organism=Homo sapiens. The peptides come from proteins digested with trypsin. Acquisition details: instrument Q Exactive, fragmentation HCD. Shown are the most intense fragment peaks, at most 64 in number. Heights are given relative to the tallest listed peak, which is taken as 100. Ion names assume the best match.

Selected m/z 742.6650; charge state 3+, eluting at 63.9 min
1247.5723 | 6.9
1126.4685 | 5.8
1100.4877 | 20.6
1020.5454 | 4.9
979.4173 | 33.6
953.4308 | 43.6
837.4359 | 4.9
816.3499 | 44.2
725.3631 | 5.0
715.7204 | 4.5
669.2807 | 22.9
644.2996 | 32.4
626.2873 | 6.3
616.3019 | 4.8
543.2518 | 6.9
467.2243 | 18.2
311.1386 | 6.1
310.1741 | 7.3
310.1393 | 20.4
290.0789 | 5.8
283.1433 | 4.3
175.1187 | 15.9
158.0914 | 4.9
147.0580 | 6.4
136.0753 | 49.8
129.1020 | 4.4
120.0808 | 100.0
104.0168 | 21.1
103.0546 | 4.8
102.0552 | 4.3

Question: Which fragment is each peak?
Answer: E immonium (102.0552), F immonium (120.0808), Y immonium (136.0753), y1-17 (158.0914), y1 (175.1187), int. FY-28 (283.1433), int. PPD (310.1393), int. FY (311.1386), y3 (467.2243), b4 (543.2518), a5 (616.3019), b5-18 (626.2873), b5 (644.2996), y5 (669.2807), y6 (816.3499), b8 (953.4308), y7 (979.4173), b10 (1247.5723)

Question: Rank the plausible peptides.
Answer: REQETPPDFFYFSDYER [almost certain, 99%]

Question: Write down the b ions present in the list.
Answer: b4, b5, b8 and b10.

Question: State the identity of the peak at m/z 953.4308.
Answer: m/z 953.4308 represents b8, namely the first 8 residues (REQETPPD), charge 1+.

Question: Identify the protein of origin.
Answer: Extracellular serine/threonine protein kinase FAM20C (FAM20C, Q8IXL6), residues 291 to 307.

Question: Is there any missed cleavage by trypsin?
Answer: 1 (after R1).